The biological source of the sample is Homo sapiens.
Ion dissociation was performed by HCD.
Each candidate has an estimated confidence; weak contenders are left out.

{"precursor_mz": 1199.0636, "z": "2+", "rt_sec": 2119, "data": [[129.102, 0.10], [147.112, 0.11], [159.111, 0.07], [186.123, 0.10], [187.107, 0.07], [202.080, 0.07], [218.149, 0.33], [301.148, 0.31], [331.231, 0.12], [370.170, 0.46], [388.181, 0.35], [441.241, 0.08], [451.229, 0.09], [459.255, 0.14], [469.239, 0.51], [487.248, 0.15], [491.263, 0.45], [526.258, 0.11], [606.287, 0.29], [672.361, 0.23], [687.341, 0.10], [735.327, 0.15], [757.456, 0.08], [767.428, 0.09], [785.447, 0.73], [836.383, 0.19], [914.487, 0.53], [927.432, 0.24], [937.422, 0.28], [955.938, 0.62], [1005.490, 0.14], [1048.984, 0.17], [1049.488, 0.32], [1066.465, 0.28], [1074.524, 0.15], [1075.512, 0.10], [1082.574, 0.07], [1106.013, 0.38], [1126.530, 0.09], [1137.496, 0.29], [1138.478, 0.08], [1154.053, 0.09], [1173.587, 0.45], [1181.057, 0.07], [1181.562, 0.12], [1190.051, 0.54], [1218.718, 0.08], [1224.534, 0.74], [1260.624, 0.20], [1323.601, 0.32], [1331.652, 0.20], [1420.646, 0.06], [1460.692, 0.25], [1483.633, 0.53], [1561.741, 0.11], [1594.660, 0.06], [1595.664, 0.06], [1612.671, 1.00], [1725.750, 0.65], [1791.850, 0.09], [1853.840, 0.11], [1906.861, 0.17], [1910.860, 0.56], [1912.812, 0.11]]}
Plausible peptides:
- SVNSVGKIEC[Carbamidomethyl]VSAETTEDC[Carbamidomethyl]IAK - firm
Bonds covered: 20 of 21 | Taxon: Homo sapiens | Measured neutral mass: 2396.113 Da
Ion assignments: y14 1612.671, y11 1224.534, b8 785.447, y15 1725.750, y17²⁺ 955.938, y17 1910.860, prec-H2O²⁺ 1190.051, b9 914.487, y13 1483.633, b5-H2O 469.239, b4-H2O 370.170, y4 491.263, b11 1173.587, y20²⁺ 1106.013, b4 388.181, y2 218.149, y19²⁺ M+1 1049.488, y12 1323.601, b3 301.148, y5 606.287, y10 1137.496, y8 937.422, y9 1066.465, b14 1460.692, y16²⁺ 927.432, b7 672.361, b12 1260.624, b13 1331.652, y7 836.383, b18 1906.861, y19²⁺ 1048.984, b5 487.248, b10 1074.524, y6 735.327, a5 459.255, y3 331.231, b15 1561.741, y1 147.112, y16 1853.840, b6-H2O 526.258, y1-H2O 129.102, int GK 186.123, b8-H2O 767.428, b17 1791.850, a8 757.456, a2 159.111, b2 187.107, int NS 202.080, y14-NH3 1595.664, y14-H2O 1594.660